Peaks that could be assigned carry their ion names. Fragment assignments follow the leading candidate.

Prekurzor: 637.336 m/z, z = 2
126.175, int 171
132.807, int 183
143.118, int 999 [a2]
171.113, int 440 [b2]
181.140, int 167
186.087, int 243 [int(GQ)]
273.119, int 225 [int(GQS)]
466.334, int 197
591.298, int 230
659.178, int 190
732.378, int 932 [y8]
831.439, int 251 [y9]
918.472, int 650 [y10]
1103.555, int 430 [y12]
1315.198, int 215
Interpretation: AVGQSVGGAFSSAK(+8.01)
Posterior probability: 0.90
Modifications: a heavy SILAC label on K14 | Species: Homo sapiens | Order not fixed by the main ion series: A1-V2, G3-Q4, G7-K14

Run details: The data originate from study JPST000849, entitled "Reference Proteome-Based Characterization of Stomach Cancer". Derived from Homo sapiens. Sample details: strain: MKN-45; material: cells; health: stomach cancer; fraction: fraction 7. The digesting enzyme was trypsin. Peptides were fragmented with HCD and the spectra were recorded on Q Exactive.